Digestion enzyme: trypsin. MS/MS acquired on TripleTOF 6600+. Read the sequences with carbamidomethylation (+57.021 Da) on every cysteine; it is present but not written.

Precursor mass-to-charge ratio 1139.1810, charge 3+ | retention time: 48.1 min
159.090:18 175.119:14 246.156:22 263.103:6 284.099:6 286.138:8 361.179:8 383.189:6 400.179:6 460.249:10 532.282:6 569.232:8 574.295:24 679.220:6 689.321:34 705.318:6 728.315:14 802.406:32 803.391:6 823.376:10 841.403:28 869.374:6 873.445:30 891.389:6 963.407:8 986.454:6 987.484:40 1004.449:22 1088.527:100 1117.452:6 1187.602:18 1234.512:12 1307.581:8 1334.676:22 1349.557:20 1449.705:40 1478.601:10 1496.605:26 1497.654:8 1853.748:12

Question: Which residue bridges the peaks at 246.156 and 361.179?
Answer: The gap equals 115.023 and corresponds to aspartate (D), which has a residue mass of 115.027.

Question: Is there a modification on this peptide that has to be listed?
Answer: No, none.

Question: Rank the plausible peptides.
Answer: VGPETEDLYDDDFWNGLDFVTNALDNVDAR
P(correct): 99%

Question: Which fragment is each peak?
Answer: y(10)+ = 1088.527; y(13)+ = 1449.705; y(9)+ = 987.484; y(6)+ = 689.321; y(7)+ = 802.406; y(8)+ = 873.445; b(8)+ = 841.403; b(13)+ = 1496.605; y(5)+ = 574.295; b(9)+ = 1004.449; y(12)+ = 1334.676; y(2)+ = 246.156; b(12)+ = 1349.557; imm. W = 159.090; y(11)+ = 1187.602; y(1)+ = 175.119; b(7)+ = 728.315; b(11)+ = 1234.512; b(16)+ = 1853.748; y(4)+ = 460.249; b(8)-H2O+ = 823.376; b(13)-H2O+ = 1478.601; internal GLD = 286.138; y(3)+ = 361.179; internal DF = 263.103; b(4)+ = 383.189; b(9)-H2O+ = 986.454

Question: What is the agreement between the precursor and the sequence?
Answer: We calculate m/z 1139.1794, so the error is +1.4 ppm.

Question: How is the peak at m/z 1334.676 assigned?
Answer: m/z 1334.676: y(12)+, the last 12 residues (FVTNALDNVDAR), charge 1+.

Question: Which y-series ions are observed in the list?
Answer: y1, y2, y3, y4, y5, y6, y7, y8, y9, y10, y11, y12 and y13.

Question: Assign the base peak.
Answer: The peak at m/z 1088.527 comes from y(10)+, that is, the last 10 residues (TNALDNVDAR), charge 1+.